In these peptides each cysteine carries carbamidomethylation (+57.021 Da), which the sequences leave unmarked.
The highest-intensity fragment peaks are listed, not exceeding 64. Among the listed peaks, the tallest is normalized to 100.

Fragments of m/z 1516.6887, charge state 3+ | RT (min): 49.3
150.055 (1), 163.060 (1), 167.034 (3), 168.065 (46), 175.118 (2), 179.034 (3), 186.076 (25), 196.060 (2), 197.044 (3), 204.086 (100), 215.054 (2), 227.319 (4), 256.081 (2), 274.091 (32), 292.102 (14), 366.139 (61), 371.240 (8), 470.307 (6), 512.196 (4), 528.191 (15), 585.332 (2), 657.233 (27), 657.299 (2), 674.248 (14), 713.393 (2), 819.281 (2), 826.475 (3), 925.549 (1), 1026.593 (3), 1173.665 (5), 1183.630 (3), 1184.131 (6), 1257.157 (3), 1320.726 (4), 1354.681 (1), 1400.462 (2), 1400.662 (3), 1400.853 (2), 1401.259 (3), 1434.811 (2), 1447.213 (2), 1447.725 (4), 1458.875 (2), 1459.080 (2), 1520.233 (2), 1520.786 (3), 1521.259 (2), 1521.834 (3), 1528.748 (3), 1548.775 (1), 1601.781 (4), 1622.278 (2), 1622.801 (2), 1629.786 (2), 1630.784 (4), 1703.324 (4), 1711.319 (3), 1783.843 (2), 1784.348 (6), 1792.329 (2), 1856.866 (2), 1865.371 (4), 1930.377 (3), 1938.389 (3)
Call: VSN[Glycan:HexNAc4Hex7Fuc1NeuAc1]QTLSLFFTVLQDVPVR with an M+1 precursor
Confidence: 0.90
Theoretical neutral mass: 4546.0141 Da; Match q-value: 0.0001; Residues whose order the peaks leave open: V1-L8, P17-V18
Annotated peaks: HexNAc-2H2O 168.065, y1 175.118, HexNAc-H2O 186.076, HexNAc 204.086, NeuAc-H2O 274.091, NeuAc 292.102, HexHexNAc 366.139, y3 371.240, y4 470.307, HexHexNAcFuc 512.196, Hex2HexNAc 528.191, y5 585.332, HexHexNAcNeuAc 657.233, y6 713.393, y7 826.475, y8 925.549, y9 1026.593, y10 1173.665, Y1²⁺ 1183.630, Y1²⁺ 13C 1184.131, y11 1320.726, Y4²⁺ 1447.213, Y4²⁺ 13C 1447.725

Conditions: Sample conditions: material: plasma. The protease here was trypsin. Frag. method: HCD.